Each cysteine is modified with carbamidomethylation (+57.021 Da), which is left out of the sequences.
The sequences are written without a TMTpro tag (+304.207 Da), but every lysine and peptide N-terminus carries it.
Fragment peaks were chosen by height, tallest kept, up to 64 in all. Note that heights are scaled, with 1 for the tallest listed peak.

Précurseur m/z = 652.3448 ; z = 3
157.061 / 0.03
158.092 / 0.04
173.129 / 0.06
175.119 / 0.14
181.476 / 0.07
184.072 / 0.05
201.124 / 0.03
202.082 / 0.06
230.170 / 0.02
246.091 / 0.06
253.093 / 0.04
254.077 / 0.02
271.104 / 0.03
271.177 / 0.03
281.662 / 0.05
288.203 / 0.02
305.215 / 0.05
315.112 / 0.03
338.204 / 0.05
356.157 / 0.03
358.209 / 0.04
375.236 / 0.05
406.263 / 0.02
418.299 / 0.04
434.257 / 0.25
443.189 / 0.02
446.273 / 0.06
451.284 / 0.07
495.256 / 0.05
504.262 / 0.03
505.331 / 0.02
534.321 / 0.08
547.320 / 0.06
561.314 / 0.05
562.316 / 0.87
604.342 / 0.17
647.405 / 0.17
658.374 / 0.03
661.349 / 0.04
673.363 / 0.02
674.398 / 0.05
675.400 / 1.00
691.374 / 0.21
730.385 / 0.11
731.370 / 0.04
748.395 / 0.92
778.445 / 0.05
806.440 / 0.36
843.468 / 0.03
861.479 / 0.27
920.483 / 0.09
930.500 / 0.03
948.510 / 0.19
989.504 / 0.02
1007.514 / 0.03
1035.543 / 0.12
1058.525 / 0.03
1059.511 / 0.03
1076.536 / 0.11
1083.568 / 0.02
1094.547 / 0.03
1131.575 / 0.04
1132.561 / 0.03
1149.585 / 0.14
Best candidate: EQLMNSSLGSGTASLR, 99%
PTMs: only the fixed ones
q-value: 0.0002
Observed mass: 1954.013 Da
Residues whose order the peaks leave open: none
Peak labels: 158.092: y(1)-NH3 | 173.129: internal SL-CO | 175.119: y(1) | 184.072: internal NS-H2O | 201.124: internal SL | 202.082: internal NS | 246.091: internal MN | 271.177: y(2)-NH3 | 288.203: y(2) | 305.215: whole tag | 358.209: y(3)-NH3 | 375.236: y(3) | 406.263: a(1) | 434.257: b(1) | 446.273: y(4) | 534.321: a(2) | 547.320: y(5) | 562.316: b(2) | 604.342: y(6) | 647.405: a(3) | 658.374: b(3)-NH3 | 673.363: y(7)-H2O | 675.400: b(3) | 691.374: y(7) | 730.385: y(8)-H2O | 731.370: y(8)-NH3 | 748.395: y(8) | 778.445: a(4) | 806.440: b(4) | 843.468: y(9)-H2O | 861.479: y(9) | 920.483: b(5) | 930.500: y(10)-H2O | 948.510: y(10) | 989.504: b(6)-H2O | 1007.514: b(6) | 1035.543: y(11) | 1076.536: b(7)-H2O | 1094.547: b(7) | 1131.575: y(12)-H2O | 1132.561: y(12)-NH3 | 1149.585: y(12)

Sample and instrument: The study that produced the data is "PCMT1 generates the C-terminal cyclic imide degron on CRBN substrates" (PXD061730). The study covers Homo sapiens and Mus musculus. The sample: run type: fraction series; material: hippocampus; tmt channels: wild type and Crbn knockout mice (4 each); fraction: 10. The digestion used trypsin. Instrument: Orbitrap Eclipse (fragmentation by HCD).